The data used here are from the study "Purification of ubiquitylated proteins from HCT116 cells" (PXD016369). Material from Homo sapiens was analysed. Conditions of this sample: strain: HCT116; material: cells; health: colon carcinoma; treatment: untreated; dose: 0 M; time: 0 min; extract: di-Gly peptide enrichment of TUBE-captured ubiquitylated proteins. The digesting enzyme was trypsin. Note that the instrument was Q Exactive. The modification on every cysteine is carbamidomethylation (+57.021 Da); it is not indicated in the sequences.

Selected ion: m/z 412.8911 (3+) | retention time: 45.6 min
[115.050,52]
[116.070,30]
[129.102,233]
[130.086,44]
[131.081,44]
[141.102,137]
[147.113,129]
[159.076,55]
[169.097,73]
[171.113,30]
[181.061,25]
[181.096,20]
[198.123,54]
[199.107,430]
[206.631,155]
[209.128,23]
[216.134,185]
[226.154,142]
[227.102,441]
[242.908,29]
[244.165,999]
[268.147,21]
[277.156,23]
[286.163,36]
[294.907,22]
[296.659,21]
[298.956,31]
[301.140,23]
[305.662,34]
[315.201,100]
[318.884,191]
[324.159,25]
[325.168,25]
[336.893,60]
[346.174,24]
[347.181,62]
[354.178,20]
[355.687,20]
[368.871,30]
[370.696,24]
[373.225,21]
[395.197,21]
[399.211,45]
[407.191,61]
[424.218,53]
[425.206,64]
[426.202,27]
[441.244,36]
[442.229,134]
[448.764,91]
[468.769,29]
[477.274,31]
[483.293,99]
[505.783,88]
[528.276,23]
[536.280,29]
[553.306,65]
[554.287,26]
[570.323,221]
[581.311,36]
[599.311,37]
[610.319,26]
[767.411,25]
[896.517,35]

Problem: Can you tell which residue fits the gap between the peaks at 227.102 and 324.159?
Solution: The gap comes to 97.057. The residue that fits is proline (P), residue mass 97.053.

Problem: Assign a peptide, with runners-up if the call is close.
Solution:
#1 PEPTK[GG]SAPAPK - 0.99

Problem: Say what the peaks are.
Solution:
y1: 147.11
y2: 244.17
y3: 315.20
y4^2: 206.63
y5: 483.29
y6: 570.32
y9^2: 505.78
b2: 227.10
b3: 324.16
b4: 425.21
y1-18: 129.10
y1-17: 130.09
y2-18: 226.15
b4-18: 407.19
b5-18^2: 325.17
a2: 199.11
internal-SA-28: 131.08
internal-AP-28: 141.10
internal-SA: 159.08
internal-AP: 169.10
internal-PTK[GG]: 441.24
internal-PTK[GG]S: 528.28
internal-PTK[GG]SA: 599.31

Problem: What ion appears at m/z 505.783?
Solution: The signal at m/z 505.783 is annotated y9^2: the last 9 residues (PTKSAPAPK), charge 2+.